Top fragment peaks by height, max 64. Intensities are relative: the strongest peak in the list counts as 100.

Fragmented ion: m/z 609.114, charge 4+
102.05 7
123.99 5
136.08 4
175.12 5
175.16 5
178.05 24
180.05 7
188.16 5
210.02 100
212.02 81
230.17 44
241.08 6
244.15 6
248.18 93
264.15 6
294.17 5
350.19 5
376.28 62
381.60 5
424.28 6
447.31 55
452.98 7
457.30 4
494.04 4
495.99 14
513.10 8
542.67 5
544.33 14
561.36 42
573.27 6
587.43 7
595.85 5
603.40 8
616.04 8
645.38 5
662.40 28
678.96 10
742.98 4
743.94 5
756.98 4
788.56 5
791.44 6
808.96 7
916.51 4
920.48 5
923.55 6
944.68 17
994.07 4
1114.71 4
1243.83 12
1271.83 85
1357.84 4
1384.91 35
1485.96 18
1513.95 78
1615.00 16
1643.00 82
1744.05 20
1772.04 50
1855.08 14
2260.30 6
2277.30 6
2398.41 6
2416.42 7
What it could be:
1) [TMT6plex]-K[TMT6plex]K[TMT6plex]PTELEEETNAK[TMT6plex] (prob. 0.99)
Monoisotopic mass: 2432.4298 Da; Share of listed intensity explained: 58%; Bond coverage: 11 of 12; Taxon: Mus musculus; Precursor neutral mass: 2432.427 Da; Residues whose order the peaks leave open: P3-T4
Annotated peaks: 1271.83 [b5+], 1643.00 [b8+], 1513.95 [b7+], 376.28 [y1+], 447.31 [y2+], 1772.04 [b9+], 230.17 [intact tag], 561.36 [y3+], 1384.91 [b6+], 662.40 [y4+], 1744.05 [a9+], 1485.96 [a7+], 944.68 [b2+], 1615.00 [a8+], 1855.08 [b10-H2O+], 544.33 [y3-NH3+], 1243.83 [a5+], 587.43 [b1+], 102.05 [imm E], 791.44 [y5+], 645.38 [y4-NH3+], 381.60 [b4+++], 920.48 [y6+], 994.07 [b11++]

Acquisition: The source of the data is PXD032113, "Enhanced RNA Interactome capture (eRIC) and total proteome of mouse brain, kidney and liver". The sample originates from Mus musculus. The sample: strain: C57BL/6J; genotype: wild type. Proteolysis was carried out with trypsin. Analysis was carried out on Orbitrap Fusion Lumos.